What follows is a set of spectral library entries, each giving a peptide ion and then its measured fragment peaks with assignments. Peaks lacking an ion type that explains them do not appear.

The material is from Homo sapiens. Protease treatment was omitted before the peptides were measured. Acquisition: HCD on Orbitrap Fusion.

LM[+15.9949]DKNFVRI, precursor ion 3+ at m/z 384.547
[84.081, 34] = K-NH3 immonium
[86.096, 100] = L/I immonium
[120.081, 46] = F immonium
[261.127, 8] = b2
[271.177, 14] = y2-NH3
[288.203, 29] = y2
[301.136, 8] = b5-NH3++
[346.852, 14] = y8+++
[363.214, 39] = prec-CH4SO+++
[378.871, 37] = prec-NH3+++
[387.271, 50] = y3
[388.743, 9] = y6++
[437.743, 6] = y7-NH3++
[446.256, 37] = y7++
[487.774, 16] = y8-CH4SO++
[511.261, 9] = y8-NH3++
[519.774, 99] = y8++
[534.340, 50] = y4
[631.357, 7] = y5-NH3
[648.383, 48] = y5
[776.476, 8] = y6
Chance of being right: 0.99

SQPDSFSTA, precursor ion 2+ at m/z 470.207
[84.044, 6] = Q-NH3 immonium
[90.055, 22] = y1
[120.081, 32] = F immonium
[173.092, 10] = y2-H2O
[188.103, 5] = a2
[191.102, 46] = y2
[198.087, 6] = b2-H2O
[199.071, 15] = b2-NH3
[216.098, 100] = b2
[260.124, 6] = y3-H2O
[278.134, 11] = y3
[282.108, 23] = internal PDS-H2O
[300.119, 40] = internal PDS
[411.148, 4] = b4-NH3
[447.187, 14] = internal PDSF
[461.200, 7] = prec-H2O++
[515.208, 7] = b5
[534.219, 7] = internal PDSFS
[644.266, 11] = b6-H2O
[662.278, 14] = b6
[706.302, 10] = y7-H2O
[724.314, 32] = y7
[731.299, 22] = b7-H2O
[749.310, 18] = b7
[832.346, 4] = b8-H2O
[850.356, 6] = b8
Chance of being right: 0.99